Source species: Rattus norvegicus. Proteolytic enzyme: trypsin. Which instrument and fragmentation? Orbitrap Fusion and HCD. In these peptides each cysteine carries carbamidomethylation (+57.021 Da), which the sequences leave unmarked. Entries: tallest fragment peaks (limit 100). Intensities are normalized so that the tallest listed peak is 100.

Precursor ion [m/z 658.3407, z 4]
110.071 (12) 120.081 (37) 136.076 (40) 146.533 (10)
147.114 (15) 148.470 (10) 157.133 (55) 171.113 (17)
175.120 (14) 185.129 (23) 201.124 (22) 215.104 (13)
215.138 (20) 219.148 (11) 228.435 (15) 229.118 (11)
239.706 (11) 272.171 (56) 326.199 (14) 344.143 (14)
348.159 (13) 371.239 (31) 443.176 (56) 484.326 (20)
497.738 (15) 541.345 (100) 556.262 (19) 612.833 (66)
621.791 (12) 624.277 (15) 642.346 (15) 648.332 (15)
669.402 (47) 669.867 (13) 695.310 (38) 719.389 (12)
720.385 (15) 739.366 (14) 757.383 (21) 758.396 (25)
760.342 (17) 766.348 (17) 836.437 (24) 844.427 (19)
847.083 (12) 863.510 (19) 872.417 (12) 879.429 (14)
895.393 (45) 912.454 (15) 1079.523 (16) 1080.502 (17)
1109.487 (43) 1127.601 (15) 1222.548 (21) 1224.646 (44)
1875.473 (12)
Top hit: AIPPNNSNAAEVDLPTEDLQGLVPR - 0.90
Modified residues: none
Share of listed intensity explained: 45%
Backbone bonds with an ion: 11 of 24
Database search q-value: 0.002
Protein match: Coagulation factor XIII A chain (F13a1, A6J7C8)
Residues: 14-38
Organism: Rattus norvegicus
Measured neutral mass: 2629.334 Da
Stretches of unproven order: A1-I2, P3-A9, A10-E11, V12-L14, T16-L19
What each peak is:
| m/z | ion |
|---|---|
| 157.133 | a2 |
| 175.120 | y1 |
| 185.129 | b2 |
| 272.171 | y2 |
| 344.143 | internal EVD |
| 371.239 | y3 |
| 443.176 | internal PTED |
| 484.326 | y4 |
| 541.345 | y5 |
| 556.262 | internal PTEDL |
| 612.833 | y11++ |
| 624.277 | internal PPNNSN |
| 669.402 | y6 |
| 879.429 | b9 |
| 1079.523 | b11 |
| 1127.601 | y10 |
| 1224.646 | y11 |